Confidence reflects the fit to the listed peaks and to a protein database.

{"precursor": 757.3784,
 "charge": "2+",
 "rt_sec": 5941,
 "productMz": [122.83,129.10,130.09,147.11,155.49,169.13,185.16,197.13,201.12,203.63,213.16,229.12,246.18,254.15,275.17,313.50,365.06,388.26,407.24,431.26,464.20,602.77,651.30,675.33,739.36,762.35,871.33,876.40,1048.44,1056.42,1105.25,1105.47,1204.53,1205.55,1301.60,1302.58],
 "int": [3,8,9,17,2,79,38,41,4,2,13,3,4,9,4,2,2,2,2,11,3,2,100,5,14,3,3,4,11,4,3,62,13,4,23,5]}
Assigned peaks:
- y1+ +K, 147.11
- y2+ +V, 246.18
- y4+ +NA, 431.26
- y6+ +ED, 675.33
- y7+ +S, 762.35
- y8+ +N, 876.40
- y10+ +GD, 1048.44
- y11+ +G, 1105.47
- y12+ +V, 1204.53
- y12++, 602.77
- y13+ +P, 1301.60
- y13++, 651.30
- b2+ +VI, 213.16
- y1-H2O+, 129.10
- y1-NH3+, 130.09
- a2+, 185.16
- PV-CO internal, 169.13
- PV internal, 197.13
- PVG internal, 254.15
Top hit: VIPVGGDNSEDNAVK - almost certain
Modified residues: none
Formula: C63H104N18O25
Calculated mass: 1512.7420 Da
Explained intensity: 88%
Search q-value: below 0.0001
Protein match: FHA domain-containing protein (TRIADDRAFT_58109, B3S2Q4)
Observed mass: 1512.742 Da
Order not shown by the fragments: V1-I2, G6-D7, E10-D11, N12-A13

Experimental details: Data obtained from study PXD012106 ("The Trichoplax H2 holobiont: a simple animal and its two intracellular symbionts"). The sample is from Trichoplax sp. H2. The sample: material: whole animals. Digest: trypsin. Mass spectrometer: Q Exactive. Fragmentation method: HCD.